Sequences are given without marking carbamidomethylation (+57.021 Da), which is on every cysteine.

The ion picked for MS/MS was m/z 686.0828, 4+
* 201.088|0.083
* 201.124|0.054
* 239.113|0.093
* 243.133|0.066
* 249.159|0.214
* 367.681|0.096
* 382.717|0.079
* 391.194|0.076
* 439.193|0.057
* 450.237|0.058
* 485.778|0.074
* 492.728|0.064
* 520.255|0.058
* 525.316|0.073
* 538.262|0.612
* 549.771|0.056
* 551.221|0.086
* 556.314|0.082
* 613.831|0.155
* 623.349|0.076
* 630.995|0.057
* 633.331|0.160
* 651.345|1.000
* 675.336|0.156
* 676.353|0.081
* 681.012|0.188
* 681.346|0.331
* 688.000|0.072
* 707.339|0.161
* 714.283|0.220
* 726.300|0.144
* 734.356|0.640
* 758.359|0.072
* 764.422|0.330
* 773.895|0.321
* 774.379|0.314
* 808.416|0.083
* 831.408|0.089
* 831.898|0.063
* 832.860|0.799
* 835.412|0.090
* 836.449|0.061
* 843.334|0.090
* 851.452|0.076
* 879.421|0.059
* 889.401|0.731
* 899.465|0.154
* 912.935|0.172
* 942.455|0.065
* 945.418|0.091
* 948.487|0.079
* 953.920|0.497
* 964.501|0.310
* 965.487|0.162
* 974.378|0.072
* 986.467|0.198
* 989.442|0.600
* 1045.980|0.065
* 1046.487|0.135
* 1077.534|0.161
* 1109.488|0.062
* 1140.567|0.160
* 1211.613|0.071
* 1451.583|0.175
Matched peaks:
y3 +TDR 391.194
y4 +C 551.221
y5 +Y 714.283
y6 +E 843.334
y7 +M 974.378
y12 1451.583
y12 2+ 726.300
y14 2+ +GR 832.860
y15 2+ +I 889.401
y16 2+ +E 953.920
y17 2+ +A 989.442
y18 2+ +L 1045.980
b2 +HT 239.113
b4 +AE 439.193
b5 +V 538.262
b6 +L 651.345
b7 +L 764.422
b7 2+ 382.717
b9 +AE 964.501
y16-NH3 2+ 945.418
b5-H2O 520.255
b6-H2O 633.331
a6 623.349
internal-AE 201.088
internal-EI 243.133
y18 2+ isotope 1046.487
Peptide call: HTAEVLLAEIGRPPGPEMEYCTDR [0.99]
Formula: C117H185N33O39S2
Precursor mass error: +2.6 ppm
Bond coverage: 14 of 23
Species: Homo sapiens
Precursor neutral mass: 2740.302 Da

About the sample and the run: Sample species: Homo sapiens. Sample conditions: strain: LoVo. Protein digestion was performed with trypsin. The spectra were recorded with HCD fragmentation.